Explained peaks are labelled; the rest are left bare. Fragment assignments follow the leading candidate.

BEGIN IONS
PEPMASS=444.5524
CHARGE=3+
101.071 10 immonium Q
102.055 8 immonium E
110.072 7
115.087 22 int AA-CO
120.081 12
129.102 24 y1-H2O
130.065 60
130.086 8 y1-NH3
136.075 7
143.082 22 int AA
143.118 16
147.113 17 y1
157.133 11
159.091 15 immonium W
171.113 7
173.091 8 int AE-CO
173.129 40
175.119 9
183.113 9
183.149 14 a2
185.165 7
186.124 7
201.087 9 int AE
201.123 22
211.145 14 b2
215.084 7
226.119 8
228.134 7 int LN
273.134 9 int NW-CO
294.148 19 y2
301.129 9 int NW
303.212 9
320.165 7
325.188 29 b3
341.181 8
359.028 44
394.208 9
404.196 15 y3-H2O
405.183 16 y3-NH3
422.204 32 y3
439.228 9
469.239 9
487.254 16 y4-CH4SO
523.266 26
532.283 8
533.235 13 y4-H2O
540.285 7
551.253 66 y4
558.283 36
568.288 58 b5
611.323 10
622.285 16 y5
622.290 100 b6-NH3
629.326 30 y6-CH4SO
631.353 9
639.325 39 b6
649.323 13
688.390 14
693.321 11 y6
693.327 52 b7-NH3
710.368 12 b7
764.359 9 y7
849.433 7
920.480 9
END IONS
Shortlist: {"PLNWGAAAEQM[Oxidation]K": 0.99}
Theoretical neutral mass: 1330.6340 Da
Precursor mass error: +1.0 ppm
Matched intensity: 61%
Backbone bonds with an ion: 9 of 11
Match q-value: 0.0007
From protein: Phenylalanine ammonia-lyase 1 (PAL1, P35510)
Taxon: Arabidopsis thaliana
Observed mass: 1330.635 Da
Termini: one end was not made by the enzyme

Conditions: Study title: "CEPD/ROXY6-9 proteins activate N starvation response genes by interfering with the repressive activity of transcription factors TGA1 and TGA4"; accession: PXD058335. Material from Arabidopsis thaliana was analysed. Experimental condition: strain: Col-0; material: root; treatment: biotin 150 µM, 1 h; extract: streptavidin pull-down of biotinylated proteins. Digestion enzyme: trypsin. The mass spectrometer was Q Exactive HF. Fragment peaks have been charge-reduced to 1+ wherever their charge could be determined.